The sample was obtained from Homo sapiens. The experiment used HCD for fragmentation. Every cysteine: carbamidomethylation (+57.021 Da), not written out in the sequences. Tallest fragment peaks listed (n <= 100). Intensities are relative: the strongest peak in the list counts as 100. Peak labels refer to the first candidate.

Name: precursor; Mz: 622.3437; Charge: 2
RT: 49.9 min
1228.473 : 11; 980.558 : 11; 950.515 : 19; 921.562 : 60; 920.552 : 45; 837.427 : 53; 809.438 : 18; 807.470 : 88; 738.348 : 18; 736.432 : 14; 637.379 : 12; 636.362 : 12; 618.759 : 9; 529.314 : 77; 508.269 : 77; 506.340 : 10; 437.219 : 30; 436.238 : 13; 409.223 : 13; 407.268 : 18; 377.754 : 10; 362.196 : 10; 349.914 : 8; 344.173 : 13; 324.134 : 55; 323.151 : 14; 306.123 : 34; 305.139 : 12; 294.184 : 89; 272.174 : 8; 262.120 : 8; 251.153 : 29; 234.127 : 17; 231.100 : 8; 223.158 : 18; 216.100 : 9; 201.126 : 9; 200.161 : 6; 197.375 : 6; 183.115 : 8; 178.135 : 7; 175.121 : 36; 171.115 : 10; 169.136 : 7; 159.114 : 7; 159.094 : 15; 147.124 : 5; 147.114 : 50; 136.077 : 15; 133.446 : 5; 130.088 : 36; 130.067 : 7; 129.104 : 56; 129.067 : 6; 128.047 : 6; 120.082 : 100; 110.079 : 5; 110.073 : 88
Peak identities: 110.073 is Imm-H, 120.082 is Imm-F, 129.104 is y1-H2O, 130.088 is y1-NH3, 147.114 is y1, 223.158 is internal HL-CO, 231.100 is internal TE, 251.153 is internal HL, 294.184 is y2, 306.123 is b3-H2O, 324.134 is b3, 407.268 is y3, 409.223 is a4, 437.219 is b4, 506.340 is y4, 529.314 is y9^2+, 736.432 is y6, 738.348 is b7, 807.470 is y7, 837.427 is b8, 920.552 is y8, 950.515 is b9
Interpretation: GQ[+0.9840]HLATEVIFK - confident
Formula: C57H90N14O17 | Intensity explained: 66% | Bond coverage: 8 of 10 | Measured neutral mass: 1242.673 Da | Residues whose order the peaks leave open: G1-Q2, T6-E7